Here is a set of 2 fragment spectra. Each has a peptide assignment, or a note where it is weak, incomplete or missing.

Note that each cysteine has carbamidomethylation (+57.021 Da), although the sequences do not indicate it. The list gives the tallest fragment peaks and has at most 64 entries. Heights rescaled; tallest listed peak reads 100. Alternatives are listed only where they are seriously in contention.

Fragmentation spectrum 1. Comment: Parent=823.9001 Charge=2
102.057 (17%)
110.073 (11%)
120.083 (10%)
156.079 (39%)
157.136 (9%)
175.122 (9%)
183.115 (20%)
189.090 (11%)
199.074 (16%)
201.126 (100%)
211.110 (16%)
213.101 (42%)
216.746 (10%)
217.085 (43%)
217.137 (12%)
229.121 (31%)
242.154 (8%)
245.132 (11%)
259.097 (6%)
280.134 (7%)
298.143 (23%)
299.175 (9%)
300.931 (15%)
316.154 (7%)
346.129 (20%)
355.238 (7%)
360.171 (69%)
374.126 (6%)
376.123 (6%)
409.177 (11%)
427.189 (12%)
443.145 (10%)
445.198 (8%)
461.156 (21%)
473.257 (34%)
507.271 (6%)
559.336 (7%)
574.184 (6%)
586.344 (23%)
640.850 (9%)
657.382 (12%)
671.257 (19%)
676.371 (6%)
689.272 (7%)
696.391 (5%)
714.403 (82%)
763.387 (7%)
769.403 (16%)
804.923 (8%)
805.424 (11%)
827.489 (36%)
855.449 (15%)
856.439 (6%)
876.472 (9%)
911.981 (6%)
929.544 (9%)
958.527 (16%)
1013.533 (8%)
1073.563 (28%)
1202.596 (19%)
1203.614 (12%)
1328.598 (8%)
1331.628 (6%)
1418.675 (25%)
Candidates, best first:
1) EVSEEDMLGALLFGH | 0.50
2) EVSEEDMLGALIFGH | 0.50
Fragment assignments under the best match:
* 201.126 = a2
* 714.403 = y7
* 360.171 = y3
* 217.085 = internal SE
* 213.101 = y2
* 156.079 = y1
* 827.489 = y8
* 473.257 = y4
* 229.121 = b2
* 1073.563 = y10
* 1418.675 = y13
* 586.344 = y5
* 298.143 = b3-H2O
* 461.156 = internal SEED
* 346.129 = internal SEE
* 1202.596 = y11
* 671.257 = b6-H2O
* 102.057 = a1
* 199.074 = internal SE-H2O
* 958.527 = y9
* 211.110 = b2-H2O
* 657.382 = y6
* 427.189 = b4-H2O
* 110.073 = H immonium
* 189.090 = internal SE-CO
* 120.083 = F immonium
* 242.154 = internal LGA
* 445.198 = b4
* 316.154 = b3
* 689.272 = b6
* 355.238 = internal LGAL
* 259.097 = internal EE
* 374.126 = internal EED
* 376.123 = internal EDM

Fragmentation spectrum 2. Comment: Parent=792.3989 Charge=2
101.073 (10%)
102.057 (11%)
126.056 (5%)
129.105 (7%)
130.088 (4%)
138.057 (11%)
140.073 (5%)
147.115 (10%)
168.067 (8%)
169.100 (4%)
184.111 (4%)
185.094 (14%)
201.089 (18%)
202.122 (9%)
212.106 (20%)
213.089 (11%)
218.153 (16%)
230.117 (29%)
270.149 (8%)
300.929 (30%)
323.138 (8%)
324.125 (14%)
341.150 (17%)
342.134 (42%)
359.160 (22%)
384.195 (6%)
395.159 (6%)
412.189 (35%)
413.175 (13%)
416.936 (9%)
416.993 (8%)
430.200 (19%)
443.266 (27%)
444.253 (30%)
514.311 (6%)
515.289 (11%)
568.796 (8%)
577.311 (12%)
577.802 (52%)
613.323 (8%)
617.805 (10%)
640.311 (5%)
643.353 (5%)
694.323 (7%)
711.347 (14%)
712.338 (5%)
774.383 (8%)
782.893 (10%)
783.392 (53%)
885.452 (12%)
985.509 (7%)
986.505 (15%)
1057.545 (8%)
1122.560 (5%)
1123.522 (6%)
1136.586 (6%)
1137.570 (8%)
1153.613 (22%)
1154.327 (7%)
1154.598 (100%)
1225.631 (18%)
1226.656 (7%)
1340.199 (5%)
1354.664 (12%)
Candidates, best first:
1) QTEAPATNQQAPQ[Deamidated]AK | 0.70
2) QTEAPATNQQ[Deamidated]APQAK | 0.20
3) QTEAPATN[Deamidated]QQAPQAK | 0.05
Protein's organism: Carnobacterium maltaromaticum
Fragment assignments under the best match:
* 1154.598 = y11
* 783.392 = parent-H2O^2
* 577.802 = y11^2
* 342.134 = b3-NH3
* 412.189 = b4-H2O
* 444.253 = y4
* 230.117 = b2
* 359.160 = b3
* 212.106 = b2-H2O
* 430.200 = b4
* 1225.631 = y12
* 201.089 = internal EA
* 341.150 = b3-H2O
* 218.153 = y2
* 986.505 = y9
* 413.175 = b4-NH3
* 885.452 = y8
* 515.289 = y5
* 102.057 = E immonium
* 213.089 = b2-NH3
* 147.115 = y1
* 101.073 = a1
* 202.122 = a2
* 568.796 = y11-H2O^2
* 1057.545 = y10
* 613.323 = y12^2
* 270.149 = internal PAT
* 1137.570 = y11-NH3
* 129.105 = y1-H2O
* 384.195 = internal PATN
* 1123.522 = b11-NH3
* 1136.586 = y11-H2O
* 640.311 = internal PATNQQ
* 643.353 = y6
* 169.100 = internal AP
* 130.088 = y1-NH3

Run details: The digestion used trypsin. Note that the data were acquired on Q Exactive HF-X with HCD fragmentation.